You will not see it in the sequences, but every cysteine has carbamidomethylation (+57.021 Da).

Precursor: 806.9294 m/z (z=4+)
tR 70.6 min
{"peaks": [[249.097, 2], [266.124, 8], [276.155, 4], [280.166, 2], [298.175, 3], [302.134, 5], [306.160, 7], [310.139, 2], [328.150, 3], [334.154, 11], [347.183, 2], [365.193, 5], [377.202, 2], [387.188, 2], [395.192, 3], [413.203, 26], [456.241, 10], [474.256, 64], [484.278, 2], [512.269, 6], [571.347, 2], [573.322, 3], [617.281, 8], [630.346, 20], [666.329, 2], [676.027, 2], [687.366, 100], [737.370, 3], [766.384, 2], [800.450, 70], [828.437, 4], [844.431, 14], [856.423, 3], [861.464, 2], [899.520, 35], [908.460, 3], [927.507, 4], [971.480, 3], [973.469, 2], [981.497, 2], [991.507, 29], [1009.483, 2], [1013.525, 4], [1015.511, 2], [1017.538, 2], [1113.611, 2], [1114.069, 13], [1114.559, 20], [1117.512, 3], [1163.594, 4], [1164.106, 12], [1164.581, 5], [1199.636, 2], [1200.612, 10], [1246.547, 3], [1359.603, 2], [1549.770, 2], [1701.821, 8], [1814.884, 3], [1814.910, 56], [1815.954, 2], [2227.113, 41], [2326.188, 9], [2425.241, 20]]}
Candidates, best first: {"HQVHDKEGWELKDVLPLSDVVIGGVPTEK": 0.99}
Mods: none; Chemical formula: C145H230N38O45; Explained intensity: 76%; Bond coverage: 17 of 28; Species: Sordaria macrospora; Residues the ladder does not order: H1-Q2, H4-D5, K6-W9, L11-V14, P16-S18, E28-K29
Annotated peaks: b2-NH3 = 249.10 | b2 = 266.12 | y2 = 276.16 | internal-PLS-H2O = 280.17 | internal-PLS = 298.18 | internal-SDV = 302.13 | internal-PTE-H2O = 310.14 | internal-PTE = 328.15 | b3-H2O = 347.18 | b3 = 365.19 | y3 = 377.20 | internal-PLSD = 413.20 | y4-H2O = 456.24 | y4 = 474.26 | internal-PLSDV = 512.27 | y5 = 573.32 | b5 = 617.28 | y6 = 630.35 | y7 = 687.37 | y8 = 800.45 | y9 = 899.52 | y11 = 1113.61 | b19++ = 1114.07 | b9 = 1117.51 | b20++ = 1163.59 | b10 = 1246.55 | b14 = 1701.82 | b15 = 1814.91 | b19 = 2227.11 | b20 = 2326.19 | b21 = 2425.24

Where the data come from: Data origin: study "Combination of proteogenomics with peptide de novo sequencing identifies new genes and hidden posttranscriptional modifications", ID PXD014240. Sample species: Sordaria macrospora. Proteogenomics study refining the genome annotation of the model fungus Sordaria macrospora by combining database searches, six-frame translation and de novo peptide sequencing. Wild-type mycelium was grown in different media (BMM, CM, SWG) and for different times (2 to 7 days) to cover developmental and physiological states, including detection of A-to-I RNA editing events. Sample conditions: strain: R19027 (wild type); genotype: wild type; genome: PRJNA391581; material: mycelium; time: 7 days; medium: BMM liquid medium; method: trypsin digestion, pH 8. Protein digestion was performed with trypsin.